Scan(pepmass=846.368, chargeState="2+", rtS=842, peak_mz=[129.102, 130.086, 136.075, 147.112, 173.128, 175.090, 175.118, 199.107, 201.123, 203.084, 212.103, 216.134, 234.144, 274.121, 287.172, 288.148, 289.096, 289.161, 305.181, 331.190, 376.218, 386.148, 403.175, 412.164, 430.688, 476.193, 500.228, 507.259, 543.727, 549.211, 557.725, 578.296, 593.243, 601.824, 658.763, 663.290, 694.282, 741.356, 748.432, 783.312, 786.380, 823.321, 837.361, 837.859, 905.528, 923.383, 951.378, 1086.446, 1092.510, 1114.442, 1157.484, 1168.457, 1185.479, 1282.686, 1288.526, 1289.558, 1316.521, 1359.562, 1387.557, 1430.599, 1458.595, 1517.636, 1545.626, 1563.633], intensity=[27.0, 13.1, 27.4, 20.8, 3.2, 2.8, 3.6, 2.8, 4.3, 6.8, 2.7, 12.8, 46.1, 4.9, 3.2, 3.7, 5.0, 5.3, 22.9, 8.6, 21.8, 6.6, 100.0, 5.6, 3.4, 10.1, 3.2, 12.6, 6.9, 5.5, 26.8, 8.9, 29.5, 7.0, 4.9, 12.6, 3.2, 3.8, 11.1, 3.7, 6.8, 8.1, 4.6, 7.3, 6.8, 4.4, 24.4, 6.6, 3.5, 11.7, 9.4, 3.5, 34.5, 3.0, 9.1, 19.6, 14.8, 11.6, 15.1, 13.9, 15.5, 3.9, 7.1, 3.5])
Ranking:
1. RMDPYC(+57.02)QYAMAASK: 99%
Mods: carbamidomethylation on C6
Elemental formula: C71H110N20O22S3
Calculated mass: 1690.7266 Da
Explained intensity: 88%
Source protein: 3-oxoacyl-[acyl-carrier-protein] synthase 2 (Cthe_0932, A3DDY7)
Location: 69-82
Measured neutral mass: 1690.721 Da
Order not fixed by the main ion series: R1-M2
Fragment matches: 129.102 [y_1-H2O]; 130.086 [y_1-NH3]; 136.075 [Imm-Y]; 147.112 [y_1]; 175.090 [internal-AM-CO]; 203.084 [internal-AM]; 216.134 [y_2-H2O]; 234.144 [y_2]; 274.121 [internal-AMA]; 287.172 [y_3-H2O]; 288.148 [b_2]; 289.096 [internal-C(+57.02)Q]; 305.181 [y_3]; 376.218 [y_4]; 386.148 [b_3-NH3]; 403.175 [b_3]; 476.193 [b_7 2+]; 500.228 [b_4]; 507.259 [y_5]; 549.211 [b_8-NH3 2+]; 557.725 [b_8 2+]; 578.296 [y_6]; 593.243 [b_9 2+]; 658.763 [b_10 2+]; 663.290 [b_5]; 694.282 [b_11 2+]; 741.356 [y_7]; 783.312 [internal-PYC(+57.02)QYA]; 823.321 [b_6]; 837.361 [prec-H2O 2+]; 837.859 [prec-NH3 2+]; 923.383 [a_7]; 951.378 [b_7]; 1086.446 [a_8]; 1114.442 [b_8]; 1157.484 [a_9]; 1168.457 [b_9-NH3]; 1185.479 [b_9]; 1288.526 [a_10]; 1289.558 [y_11]; 1316.521 [b_10]; 1359.562 [a_11]; 1387.557 [b_11]; 1430.599 [a_12]; 1458.595 [b_12]; 1517.636 [a_13]; 1545.626 [b_13]

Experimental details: Sample details: organism: SEM1b microbial consortium (Ruminiclostridium thermocellum, Coprothermobacter proteolyticus, Methanothermobacter thermautotrophicus and others); material: cells from culture; medium: spruce cellulose medium; time: 18 h. Peptides were produced with trypsin as the protease. Tandem mass spectra were obtained on Q Exactive by means of HCD fragmentation.